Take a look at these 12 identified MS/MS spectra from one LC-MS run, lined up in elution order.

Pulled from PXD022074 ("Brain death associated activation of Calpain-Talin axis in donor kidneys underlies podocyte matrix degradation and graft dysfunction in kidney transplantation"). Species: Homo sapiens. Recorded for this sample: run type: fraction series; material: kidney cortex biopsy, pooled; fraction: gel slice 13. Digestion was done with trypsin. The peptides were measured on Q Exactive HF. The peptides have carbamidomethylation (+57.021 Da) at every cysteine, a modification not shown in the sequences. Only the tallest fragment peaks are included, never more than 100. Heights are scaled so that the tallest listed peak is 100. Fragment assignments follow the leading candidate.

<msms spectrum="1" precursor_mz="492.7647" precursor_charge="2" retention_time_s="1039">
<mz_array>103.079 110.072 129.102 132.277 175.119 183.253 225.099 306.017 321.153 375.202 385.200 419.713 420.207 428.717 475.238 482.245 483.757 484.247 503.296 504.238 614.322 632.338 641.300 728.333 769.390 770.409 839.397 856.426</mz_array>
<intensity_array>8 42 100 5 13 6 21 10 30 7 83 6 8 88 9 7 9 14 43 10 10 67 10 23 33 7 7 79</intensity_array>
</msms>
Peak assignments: 503.30 -> y4; 632.34 -> y5 +E; 769.39 -> y6 +H; 385.20 -> y6++; 856.43 -> y7 +S; 428.72 -> y7++; 482.25 -> b4; 419.71 -> b7++ +ARE; 129.10 -> y1-H2O; 614.32 -> y5-H2O; 839.40 -> y7-NH3; 420.21 -> y7-NH3++; 483.76 -> p-H2O++; 484.25 -> p-NH3++; 225.10 -> internal SH; 110.07 -> immonium H
Ranked matches: {"KSHEAREK": "99%"}
Precursor mass error: +0.0 ppm; Share of listed intensity explained: 81%; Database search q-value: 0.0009

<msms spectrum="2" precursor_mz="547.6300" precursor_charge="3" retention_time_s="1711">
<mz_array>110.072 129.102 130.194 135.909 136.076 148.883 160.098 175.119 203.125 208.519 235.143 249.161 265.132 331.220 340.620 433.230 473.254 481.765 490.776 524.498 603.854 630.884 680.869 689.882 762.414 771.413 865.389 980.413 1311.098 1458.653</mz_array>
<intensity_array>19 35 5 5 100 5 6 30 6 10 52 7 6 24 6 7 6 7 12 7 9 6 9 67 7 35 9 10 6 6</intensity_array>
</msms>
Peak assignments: 175.12 -> y1 +R; 331.22 -> y2 +R; 490.78 -> y8++; 603.85 -> y10++ +II; 689.88 -> y12++ +GD; 771.41 -> y13++ +Y; 481.77 -> y8-H2O++; 762.41 -> y13-H2O++; 235.14 -> a2; 110.07 -> immonium H; 136.08 -> immonium Y
Ranked matches: {"VYGDIIHTPAKDRR": "90%"}
Precursor mass error: -6.9 ppm; Share of listed intensity explained: 70%; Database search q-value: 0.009

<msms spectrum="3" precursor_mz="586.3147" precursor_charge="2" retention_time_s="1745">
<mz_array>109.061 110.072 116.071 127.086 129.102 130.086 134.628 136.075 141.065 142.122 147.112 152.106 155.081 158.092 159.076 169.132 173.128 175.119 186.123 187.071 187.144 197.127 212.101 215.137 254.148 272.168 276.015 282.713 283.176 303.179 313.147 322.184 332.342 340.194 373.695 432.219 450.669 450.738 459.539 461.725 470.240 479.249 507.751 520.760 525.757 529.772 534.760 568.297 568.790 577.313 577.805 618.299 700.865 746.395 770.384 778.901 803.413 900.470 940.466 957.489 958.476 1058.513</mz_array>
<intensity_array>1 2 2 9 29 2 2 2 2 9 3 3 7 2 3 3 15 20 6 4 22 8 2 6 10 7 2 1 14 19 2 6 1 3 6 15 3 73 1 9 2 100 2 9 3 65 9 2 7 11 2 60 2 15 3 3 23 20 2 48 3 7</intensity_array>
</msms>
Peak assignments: 175.12 -> y1 +R; 303.18 -> y3 +GA; 432.22 -> y4 +E; 618.30 -> y5 +W; 746.40 -> y6 +K; 803.41 -> y7 +G; 900.47 -> y8 +P; 450.74 -> y8++; 957.49 -> y9 +G; 479.25 -> y9++; 529.77 -> y10++ +T; 215.14 -> b2 +LT; 158.09 -> y1-NH3; 940.47 -> y9-NH3; 470.24 -> y9-H2O++; 197.13 -> b2-H2O; 254.15 -> b3-H2O; 187.14 -> a2; 577.31 -> p-H2O++; 577.81 -> p-NH3++; 127.09 -> internal GP-CO; 141.07 -> internal TG-H2O; 155.08 -> internal GP; 159.08 -> internal TG; 186.12 -> internal GK; 187.07 -> internal EG; 212.10 -> internal GPG; 283.18 -> internal PGK
Ranked matches: {"LTGPGKWEGAR": "99%"}
Precursor mass error: +0.2 ppm; Share of listed intensity explained: 78%; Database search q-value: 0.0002

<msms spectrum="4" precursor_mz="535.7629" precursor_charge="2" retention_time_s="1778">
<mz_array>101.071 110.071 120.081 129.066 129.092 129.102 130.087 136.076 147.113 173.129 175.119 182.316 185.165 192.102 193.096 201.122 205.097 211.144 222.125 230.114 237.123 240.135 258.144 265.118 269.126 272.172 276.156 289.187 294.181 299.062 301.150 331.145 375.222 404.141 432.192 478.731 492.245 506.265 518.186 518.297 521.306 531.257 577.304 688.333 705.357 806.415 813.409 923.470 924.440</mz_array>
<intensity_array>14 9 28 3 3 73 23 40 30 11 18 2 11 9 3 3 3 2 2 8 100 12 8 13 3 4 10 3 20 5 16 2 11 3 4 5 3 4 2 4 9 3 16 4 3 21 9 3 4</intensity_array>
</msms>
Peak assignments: 147.11 -> y1 +K; 276.16 -> y2 +E; 375.22 -> y3 +V; 506.27 -> y4 +M; 577.30 -> y5 +A; 705.36 -> y6 +Q; 806.42 -> y7 +T; 265.12 -> b2 +TY; 129.10 -> y1-H2O; 130.09 -> y1-NH3; 258.14 -> y2-H2O; 688.33 -> y6-NH3; 237.12 -> a2; 230.11 -> internal TQ; 301.15 -> internal TQA; 331.15 -> internal QAM; 432.19 -> internal TQAM; 101.07 -> immonium Q; 136.08 -> immonium Y
Ranked matches: {"TYTQAMVEK": "99%"}
Precursor mass error: -0.1 ppm; Share of listed intensity explained: 67%; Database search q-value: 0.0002

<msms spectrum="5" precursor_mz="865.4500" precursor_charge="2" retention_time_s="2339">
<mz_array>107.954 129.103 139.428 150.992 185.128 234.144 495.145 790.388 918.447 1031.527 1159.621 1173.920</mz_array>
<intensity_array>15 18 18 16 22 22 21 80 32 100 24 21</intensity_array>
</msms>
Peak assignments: 790.39 -> y7; 918.45 -> y8 +Q; 1031.53 -> y9 +L; 1159.62 -> y10 +K; 185.13 -> b2 +AL
Ranked matches: {"ALEQEKLQGVECGLR": "90%"}
Precursor mass error: +1.5 ppm; Share of listed intensity explained: 66%; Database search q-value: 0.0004

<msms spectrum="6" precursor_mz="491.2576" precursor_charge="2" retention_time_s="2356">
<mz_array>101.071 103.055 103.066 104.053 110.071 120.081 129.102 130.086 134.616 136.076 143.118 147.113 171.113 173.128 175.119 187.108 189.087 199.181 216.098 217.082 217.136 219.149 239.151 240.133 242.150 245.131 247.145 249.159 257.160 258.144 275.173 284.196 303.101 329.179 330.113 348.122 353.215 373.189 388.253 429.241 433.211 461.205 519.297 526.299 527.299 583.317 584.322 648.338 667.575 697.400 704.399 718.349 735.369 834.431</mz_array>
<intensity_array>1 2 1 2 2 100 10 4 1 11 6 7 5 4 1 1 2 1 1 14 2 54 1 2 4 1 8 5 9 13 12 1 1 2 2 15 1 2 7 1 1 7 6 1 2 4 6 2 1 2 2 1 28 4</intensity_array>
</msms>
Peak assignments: 147.11 -> y1 +K; 275.17 -> y2 +Q; 388.25 -> y3 +L; 519.30 -> y4 +M; 648.34 -> y5 +E; 735.37 -> y6 +S; 834.43 -> y7 +V; 247.15 -> b2 +FV; 129.10 -> y1-H2O; 130.09 -> y1-NH3; 257.16 -> y2-H2O; 258.14 -> y2-NH3; 718.35 -> y6-NH3; 219.15 -> a2; 187.11 -> internal VS; 189.09 -> internal SE-CO; 217.08 -> internal SE; 217.14 -> internal ML-CO; 242.15 -> internal LQ; 245.13 -> internal ML; 330.11 -> internal SEM-H2O; 348.12 -> internal SEM; 373.19 -> internal MLQ; 461.21 -> internal SEML; 101.07 -> immonium Q; 104.05 -> immonium M; 120.08 -> immonium F
Ranked matches: {"FVSEMLQK": "99%"}
Precursor mass error: +0.6 ppm; Share of listed intensity explained: 82%; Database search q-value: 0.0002

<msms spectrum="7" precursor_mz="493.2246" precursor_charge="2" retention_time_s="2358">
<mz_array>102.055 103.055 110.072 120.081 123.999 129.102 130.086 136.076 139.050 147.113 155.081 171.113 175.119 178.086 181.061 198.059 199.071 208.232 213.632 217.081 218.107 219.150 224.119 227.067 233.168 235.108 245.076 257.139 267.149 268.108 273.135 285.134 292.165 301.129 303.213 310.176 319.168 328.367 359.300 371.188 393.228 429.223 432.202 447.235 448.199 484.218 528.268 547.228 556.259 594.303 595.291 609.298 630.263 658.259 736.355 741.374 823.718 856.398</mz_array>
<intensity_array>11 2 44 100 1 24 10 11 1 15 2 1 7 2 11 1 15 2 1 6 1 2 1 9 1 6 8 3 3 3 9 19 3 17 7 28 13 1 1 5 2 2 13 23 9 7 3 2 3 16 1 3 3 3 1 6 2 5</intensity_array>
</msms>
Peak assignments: 147.11 -> y1 +K; 310.18 -> y2 +Y; 447.24 -> y3 +H; 594.30 -> y4 +F; 741.37 -> y5 +F; 371.19 -> y5++; 856.40 -> y6 +D; 245.08 -> b2 +ED; 129.10 -> y1-H2O; 130.09 -> y1-NH3; 292.17 -> y2-H2O; 429.22 -> y3-H2O; 227.07 -> b2-H2O; 658.26 -> b5-H2O; 102.06 -> a1; 217.08 -> a2; 484.22 -> p-H2O++; 257.14 -> internal FH-CO; 273.14 -> internal HY-CO; 285.13 -> internal FH; 301.13 -> internal HY; 432.20 -> internal FFH; 448.20 -> internal FHY; 547.23 -> internal DFFH; 110.07 -> immonium H; 120.08 -> immonium F; 136.08 -> immonium Y
Ranked matches: {"EDFFHYK": "99%"}
Precursor mass error: +0.5 ppm; Share of listed intensity explained: 79%; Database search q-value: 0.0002

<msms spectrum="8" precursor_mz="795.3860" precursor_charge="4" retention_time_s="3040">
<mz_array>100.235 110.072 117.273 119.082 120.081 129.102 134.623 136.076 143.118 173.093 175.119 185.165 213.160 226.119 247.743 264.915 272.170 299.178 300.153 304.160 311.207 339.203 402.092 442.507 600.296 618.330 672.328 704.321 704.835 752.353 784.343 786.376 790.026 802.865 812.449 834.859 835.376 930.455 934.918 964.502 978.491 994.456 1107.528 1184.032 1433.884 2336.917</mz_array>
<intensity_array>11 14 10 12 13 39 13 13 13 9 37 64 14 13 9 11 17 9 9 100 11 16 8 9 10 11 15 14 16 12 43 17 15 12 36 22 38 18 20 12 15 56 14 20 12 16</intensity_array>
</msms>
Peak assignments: 175.12 -> y1 +R; 304.16 -> y2 +E; 618.33 -> y5 +AKD; 994.46 -> y9; 1107.53 -> y10 +I; 704.32 -> y14++; 784.34 -> y15++ +C; 834.86 -> y16++ +T; 934.92 -> y18++ +SL; 1184.03 -> y23++; 213.16 -> b2 +VL; 812.45 -> b7; 600.30 -> y5-H2O; 930.46 -> y9-CH4SO; 672.33 -> y14-CH4SO++; 802.87 -> y16-CH4SO++; 185.17 -> a2; 173.09 -> internal TA; 226.12 -> internal PGA; 300.15 -> internal ADI; 339.20 -> internal LPGA
Ranked matches: {"VLEDNKLPGAICSLTCGGADIGTAM[Oxidation]AKDER": "90%"}
Precursor mass error: +1.4 ppm; Share of listed intensity explained: 60%; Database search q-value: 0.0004

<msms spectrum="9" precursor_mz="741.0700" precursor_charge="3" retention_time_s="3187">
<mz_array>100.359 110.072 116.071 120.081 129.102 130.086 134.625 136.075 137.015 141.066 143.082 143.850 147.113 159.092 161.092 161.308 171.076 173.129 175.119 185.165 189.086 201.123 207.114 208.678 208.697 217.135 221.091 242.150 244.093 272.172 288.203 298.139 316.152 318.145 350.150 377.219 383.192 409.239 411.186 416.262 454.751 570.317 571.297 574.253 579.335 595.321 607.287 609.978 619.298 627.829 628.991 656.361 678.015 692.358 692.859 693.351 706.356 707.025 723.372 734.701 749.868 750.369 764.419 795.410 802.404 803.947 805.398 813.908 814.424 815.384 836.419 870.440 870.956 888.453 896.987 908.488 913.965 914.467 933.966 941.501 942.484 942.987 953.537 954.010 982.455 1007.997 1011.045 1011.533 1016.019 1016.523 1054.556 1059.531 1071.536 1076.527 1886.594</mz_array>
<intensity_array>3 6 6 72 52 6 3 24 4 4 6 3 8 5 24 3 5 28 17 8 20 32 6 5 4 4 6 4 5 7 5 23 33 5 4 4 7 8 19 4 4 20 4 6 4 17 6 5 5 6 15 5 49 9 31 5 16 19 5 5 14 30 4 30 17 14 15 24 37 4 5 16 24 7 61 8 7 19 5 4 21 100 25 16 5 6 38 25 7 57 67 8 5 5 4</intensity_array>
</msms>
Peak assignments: 147.11 -> y1 +K; 409.24 -> y3 +YV; 595.32 -> y4 +W; 803.95 -> y13++; 896.99 -> y15++ +GE; 953.54 -> y16++ +I; 1011.05 -> y17++ +D; 1054.56 -> y18++ +S; 201.12 -> b2 +LS; 316.15 -> b3 +D; 941.50 -> b9; 129.10 -> y1-H2O; 130.09 -> y1-NH3; 706.36 -> y5-H2O; 888.45 -> y15-NH3++; 298.14 -> b3-H2O; 173.13 -> a2; 244.09 -> internal GEG; 607.29 -> internal KEWY; 136.08 -> immonium Y; 159.09 -> immonium W
Ranked matches: {"LSDIGEGIREVTVKEWYVK": "99%"}
Precursor mass error: +4.1 ppm; Share of listed intensity explained: 33%; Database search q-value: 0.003

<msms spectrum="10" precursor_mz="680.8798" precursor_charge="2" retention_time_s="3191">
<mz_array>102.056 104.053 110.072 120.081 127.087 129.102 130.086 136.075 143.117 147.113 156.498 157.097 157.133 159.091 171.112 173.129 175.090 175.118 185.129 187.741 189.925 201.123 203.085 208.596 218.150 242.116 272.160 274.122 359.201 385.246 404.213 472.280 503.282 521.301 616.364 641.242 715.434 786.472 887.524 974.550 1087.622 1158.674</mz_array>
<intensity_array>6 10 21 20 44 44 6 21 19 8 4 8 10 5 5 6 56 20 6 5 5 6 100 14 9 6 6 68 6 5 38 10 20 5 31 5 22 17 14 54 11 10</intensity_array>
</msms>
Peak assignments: 175.12 -> y1 +R; 887.52 -> y7; 974.55 -> y8 +S; 1087.62 -> y9 +L; 1158.67 -> y10 +A; 203.09 -> b2 +MA; 274.12 -> b3 +A; 175.09 -> a2; 129.10 -> internal GV-CO; 157.10 -> internal GV; 157.13 -> internal AL-CO; 173.13 -> internal LS-CO; 185.13 -> internal AL; 201.12 -> internal LS; 272.16 -> internal ALS; 104.05 -> immonium M; 159.09 -> immonium W
Ranked matches: {"MAALSGVRWLTR": "90%"}
Precursor mass error: +0.4 ppm; Share of listed intensity explained: 55%; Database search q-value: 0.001

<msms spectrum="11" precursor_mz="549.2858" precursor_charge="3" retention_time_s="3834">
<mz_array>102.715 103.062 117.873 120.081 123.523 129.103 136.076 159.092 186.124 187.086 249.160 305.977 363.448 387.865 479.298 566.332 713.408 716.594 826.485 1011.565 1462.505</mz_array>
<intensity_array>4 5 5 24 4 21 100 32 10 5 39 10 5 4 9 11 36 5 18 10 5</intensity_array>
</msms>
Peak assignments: 479.30 -> y4; 566.33 -> y5 +S; 826.49 -> y7 +IF; 1011.57 -> y9 +NA; 129.10 -> y1-H2O; 249.16 -> a2; 186.12 -> internal GK; 120.08 -> immonium F; 136.08 -> immonium Y; 159.09 -> immonium W
Ranked matches: {"YLDGWNAIFSFGKK": "90%"}
Precursor mass error: +3.4 ppm; Share of listed intensity explained: 75%; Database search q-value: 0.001

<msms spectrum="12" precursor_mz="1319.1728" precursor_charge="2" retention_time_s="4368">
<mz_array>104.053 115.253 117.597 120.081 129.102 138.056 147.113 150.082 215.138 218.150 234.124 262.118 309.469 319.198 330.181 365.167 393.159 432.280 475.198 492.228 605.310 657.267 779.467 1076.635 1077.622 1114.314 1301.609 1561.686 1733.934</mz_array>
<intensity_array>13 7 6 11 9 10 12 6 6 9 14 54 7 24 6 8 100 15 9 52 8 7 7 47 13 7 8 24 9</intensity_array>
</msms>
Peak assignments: 147.11 -> y1 +K; 218.15 -> y2 +A; 319.20 -> y3 +T; 432.28 -> y4 +L; 779.47 -> y7 +FTV; 1076.64 -> y10 +PSI; 262.12 -> b2 +NF; 393.16 -> b3 +M; 492.23 -> b4 +V; 605.31 -> b5 +I; 129.10 -> y1-H2O; 475.20 -> b4-NH3; 234.12 -> a2; 365.17 -> a3; 215.14 -> internal LT; 104.05 -> immonium M; 120.08 -> immonium F
Ranked matches: {"NFMVINSVAFDHADPSIFTVLTAK": "90%"}
Precursor mass error: +0.1 ppm; Share of listed intensity explained: 78%; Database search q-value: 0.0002